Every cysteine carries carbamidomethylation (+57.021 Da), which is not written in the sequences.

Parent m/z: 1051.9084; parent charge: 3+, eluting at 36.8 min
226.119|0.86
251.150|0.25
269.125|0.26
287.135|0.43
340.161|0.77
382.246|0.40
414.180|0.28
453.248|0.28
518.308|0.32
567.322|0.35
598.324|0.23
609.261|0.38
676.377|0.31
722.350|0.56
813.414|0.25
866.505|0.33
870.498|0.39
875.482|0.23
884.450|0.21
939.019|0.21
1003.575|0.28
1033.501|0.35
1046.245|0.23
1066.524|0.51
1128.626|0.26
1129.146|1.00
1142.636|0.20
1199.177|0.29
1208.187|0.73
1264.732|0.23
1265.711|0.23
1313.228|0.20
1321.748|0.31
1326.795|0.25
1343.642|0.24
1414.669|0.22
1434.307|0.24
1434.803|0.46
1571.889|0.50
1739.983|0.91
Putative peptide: QASPQNLGTPGLLHPQTSPLLHSLVGQHIL
Confidence in the match: probable, 90%
Modifications: none
Molecular formula: C141H229N41O41
Error: -1.9 ppm
Matched intensity: 76%
Bond coverage: 12 of 29
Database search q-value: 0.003
From protein: Multifunctional protein CAD (CAD, P27708)
Position in protein: 1898-1927
Measured neutral mass: 3152.703 Da
Termini: one end was not made by the enzyme
Order not shown by the fragments: Q1-S3, P4-Q5, G8-T9, P10-L13, P15-S18, P19-L21, S23-V25, G26-Q27, H28-L30
Explained peaks: 226.119 = internal PQ, 251.150 = internal LH, 269.125 = b(3)-H2O, 287.135 = b(3), 340.161 = internal PQN, 382.246 = y(3), 453.248 = internal PQNL, 518.308 = internal PGLLH, 567.322 = y(5), 609.261 = b(6)-NH3, 722.350 = b(7)-NH3, 866.505 = y(8), 870.498 = y(16)++, 939.019 = y(17)++, 1003.575 = y(9), 1033.501 = b(11)-H2O, 1046.245 = precursor-NH3+++, 1129.146 = y(21)++, 1199.177 = y(23)-H2O++, 1208.187 = y(23)++, 1264.732 = y(24)++, 1313.228 = y(25)-NH3++, 1321.748 = y(25)++, 1326.795 = y(12), 1434.307 = y(27)++, 1434.803 = y(27)++ iso1, 1739.983 = y(16)

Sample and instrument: The sample under study is from Homo sapiens. Conditions of this sample: strain: HEK293T; material: cell lysate; genotype: overexpression of Flag-tagged CAD; treatment: HSV-1 infection. Digestion: trypsin. Note that the data were acquired on Q Exactive with HCD fragmentation.